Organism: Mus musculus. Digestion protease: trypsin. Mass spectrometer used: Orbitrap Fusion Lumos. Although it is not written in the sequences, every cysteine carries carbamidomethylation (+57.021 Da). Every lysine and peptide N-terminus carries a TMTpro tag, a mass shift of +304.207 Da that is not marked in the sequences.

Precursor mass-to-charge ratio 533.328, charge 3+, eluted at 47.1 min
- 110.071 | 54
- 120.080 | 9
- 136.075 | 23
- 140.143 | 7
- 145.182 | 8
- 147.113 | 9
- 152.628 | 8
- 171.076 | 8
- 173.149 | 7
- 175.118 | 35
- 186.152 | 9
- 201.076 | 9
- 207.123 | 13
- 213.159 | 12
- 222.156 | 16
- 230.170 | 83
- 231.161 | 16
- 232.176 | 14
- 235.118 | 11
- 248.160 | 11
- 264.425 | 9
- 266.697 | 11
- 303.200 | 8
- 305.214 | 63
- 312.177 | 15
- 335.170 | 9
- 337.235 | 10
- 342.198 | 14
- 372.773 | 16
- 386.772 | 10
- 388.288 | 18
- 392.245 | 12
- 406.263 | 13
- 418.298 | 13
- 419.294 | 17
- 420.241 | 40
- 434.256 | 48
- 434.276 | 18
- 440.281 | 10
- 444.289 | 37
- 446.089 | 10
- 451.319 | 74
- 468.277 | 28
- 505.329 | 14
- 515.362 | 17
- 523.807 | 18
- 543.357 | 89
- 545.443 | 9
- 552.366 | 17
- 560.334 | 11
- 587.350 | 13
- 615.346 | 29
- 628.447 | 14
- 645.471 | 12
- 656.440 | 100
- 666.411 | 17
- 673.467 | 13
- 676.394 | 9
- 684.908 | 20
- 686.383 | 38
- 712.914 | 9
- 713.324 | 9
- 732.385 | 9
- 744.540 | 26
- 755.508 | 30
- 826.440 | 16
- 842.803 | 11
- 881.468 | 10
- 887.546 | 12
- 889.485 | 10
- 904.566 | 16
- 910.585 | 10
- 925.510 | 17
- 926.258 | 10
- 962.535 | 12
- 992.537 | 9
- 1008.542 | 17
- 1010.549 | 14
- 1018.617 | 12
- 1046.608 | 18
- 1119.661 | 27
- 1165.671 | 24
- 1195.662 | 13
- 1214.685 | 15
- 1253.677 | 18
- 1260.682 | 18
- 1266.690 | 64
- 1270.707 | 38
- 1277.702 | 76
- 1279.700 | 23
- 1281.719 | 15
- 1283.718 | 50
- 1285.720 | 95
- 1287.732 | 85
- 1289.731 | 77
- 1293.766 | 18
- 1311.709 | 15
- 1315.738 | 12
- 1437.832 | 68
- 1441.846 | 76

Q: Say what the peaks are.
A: b1++ at 231.161, tag ion at 305.214, b3++ at 337.235, b4++ at 386.772, y1 at 451.319, b6++ at 523.807, b2-NH3 at 543.357, y2 at 552.366, y7-H2O++ at 560.334, a3 at 645.471, b3-NH3 at 656.440, y3 at 666.411, b3 at 673.467, b4-NH3 at 755.508, y4 at 826.440, y5 at 925.510, a6 at 1018.617, b6 at 1046.608

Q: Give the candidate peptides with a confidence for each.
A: RVIVCNTK
Reliability: 0.99
Other contenders: nothing close

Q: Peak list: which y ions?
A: y1, y2, y3, y4 and y5.